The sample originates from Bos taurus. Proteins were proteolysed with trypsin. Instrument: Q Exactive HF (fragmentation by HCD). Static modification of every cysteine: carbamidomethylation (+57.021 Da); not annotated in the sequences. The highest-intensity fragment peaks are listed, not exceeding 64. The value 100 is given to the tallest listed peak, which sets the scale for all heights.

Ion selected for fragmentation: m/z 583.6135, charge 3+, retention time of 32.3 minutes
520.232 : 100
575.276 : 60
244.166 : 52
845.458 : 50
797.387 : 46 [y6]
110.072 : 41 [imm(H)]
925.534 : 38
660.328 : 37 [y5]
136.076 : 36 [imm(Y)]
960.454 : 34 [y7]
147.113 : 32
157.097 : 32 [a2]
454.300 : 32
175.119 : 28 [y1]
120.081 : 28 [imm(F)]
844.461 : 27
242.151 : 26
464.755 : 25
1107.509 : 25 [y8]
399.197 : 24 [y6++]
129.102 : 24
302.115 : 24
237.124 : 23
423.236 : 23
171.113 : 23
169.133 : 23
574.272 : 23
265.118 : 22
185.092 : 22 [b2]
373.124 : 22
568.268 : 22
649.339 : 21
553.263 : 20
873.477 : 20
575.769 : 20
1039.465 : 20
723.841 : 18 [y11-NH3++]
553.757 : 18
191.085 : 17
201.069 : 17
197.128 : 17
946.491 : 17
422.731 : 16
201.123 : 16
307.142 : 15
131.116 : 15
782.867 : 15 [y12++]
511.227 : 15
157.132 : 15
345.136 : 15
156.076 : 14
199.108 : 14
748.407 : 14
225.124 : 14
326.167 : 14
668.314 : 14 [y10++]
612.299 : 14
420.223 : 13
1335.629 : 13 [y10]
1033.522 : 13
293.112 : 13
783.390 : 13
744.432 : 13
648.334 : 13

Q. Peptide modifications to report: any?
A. The answer is no.

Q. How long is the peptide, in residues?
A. Length: 14 residues.

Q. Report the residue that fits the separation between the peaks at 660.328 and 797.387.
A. Observed difference: 137.059. Matching residue: histidine (H). Residue mass: 137.059.

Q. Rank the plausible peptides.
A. SPTQDIFYHEDQIR
Estimated confidence: 0.99

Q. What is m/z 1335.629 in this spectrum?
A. The peak at m/z 1335.629 belongs to y10, i.e. the last 10 residues (DIFYHEDQIR), charge 1+.

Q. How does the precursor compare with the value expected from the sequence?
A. Expected m/z 583.6128; deviation +1.2 ppm.

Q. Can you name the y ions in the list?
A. y1, y5, y6, y7, y8, y10 and y12.